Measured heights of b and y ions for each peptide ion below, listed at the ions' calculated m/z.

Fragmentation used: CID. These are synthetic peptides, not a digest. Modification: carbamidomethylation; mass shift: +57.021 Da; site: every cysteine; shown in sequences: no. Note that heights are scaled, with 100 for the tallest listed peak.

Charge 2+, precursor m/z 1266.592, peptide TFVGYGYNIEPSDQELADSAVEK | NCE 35
375.224 1 y3
405.213 1 b4
446.261 1 y4
533.293 4 y5
568.277 1 b5
625.298 1 b6
646.304 1 y12^2+
648.320 4 y6
719.357 4 y7
759.352 1 y14^2+
788.361 2 b7
832.441 3 y8
872.915 1 y16^2+
902.404 2 b8
954.447 1 y17^2+
961.484 3 y9
1015.488 14 b9
1064.490 2 y19^2+
1089.542 4 y10
1093.000 15 y20^2+
1142.534 11 y21^2+
1144.531 20 b10
1204.569 3 y11
1241.584 1 b11
1291.601 3 y12
1328.616 1 b12
1388.654 100 y13
1443.643 2 b13
1517.697 39 y14
1571.701 1 b14
1630.781 8 y15
1700.744 2 b15
1744.824 10 y16
1813.828 2 b16
1884.865 2 b17
1907.887 2 y17
1964.908 5 y18

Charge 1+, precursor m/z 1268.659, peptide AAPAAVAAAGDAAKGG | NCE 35
382.208 7 b5
403.230 3 y5
481.277 26 b6
518.257 3 y6
552.314 33 b7
575.278 15 y7
623.351 54 b8
646.315 27 y8
694.388 45 b9
717.353 34 y9
751.410 20 b10
788.390 31 y10
866.437 58 b11
887.458 11 y11
937.474 88 b12
958.495 17 y12
1008.511 88 b13
1029.532 3 y13
1126.585 100 y14
1136.606 24 b14
1193.627 81 b15
1197.622 2 y15

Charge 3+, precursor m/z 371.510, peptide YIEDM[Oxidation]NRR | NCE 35
166.114 1 y2^2+
175.119 6 y1
223.135 2 y3^2+
277.155 15 b2
296.653 5 y4^2+
331.220 2 y2
354.166 22 y5^2+
406.197 3 b3
418.688 100 y6^2+
469.705 5 b7^2+
475.230 15 y7^2+
521.224 1 b4
592.298 1 y4
668.260 1 b5

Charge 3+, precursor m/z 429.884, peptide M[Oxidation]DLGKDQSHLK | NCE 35
130.602 1 y2^2+
147.113 4 y1
199.132 7 y3^2+
242.648 2 y4^2+
260.197 5 y2
263.070 19 b2
281.139 1 b5^2+
306.677 14 y5^2+
338.652 4 b6^2+
364.190 17 y6^2+
376.154 16 b3
397.256 5 y3
402.681 100 b7^2+
428.238 1 y7^2+
433.175 1 b4
446.197 1 b8^2+
456.749 73 y8^2+
484.288 9 y4
513.291 78 y9^2+
514.727 13 b9^2+
570.804 70 y10^2+
571.269 70 b10^2+
612.346 5 y5
676.297 6 b6
727.373 6 y6
804.356 1 b7
855.468 1 y7
891.388 1 b8
912.490 1 y8
1028.447 1 b9

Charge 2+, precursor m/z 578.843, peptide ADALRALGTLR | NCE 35
175.119 2 y1
187.071 1 b2
258.108 1 b3
264.150 1 b5^2+
280.182 1 y5^2+
288.203 1 y2
371.193 1 b4
389.251 1 y3
393.751 1 y7^2+
435.246 1 b9^2+
446.272 3 y4
450.293 1 y8^2+
485.811 100 y9^2+
527.294 1 b5
543.325 1 y10^2+
559.356 2 y5
598.331 1 b6
630.393 6 y6
711.415 2 b7
768.436 1 b8
786.494 1 y7
869.484 2 b9
899.578 1 y8
982.568 4 b10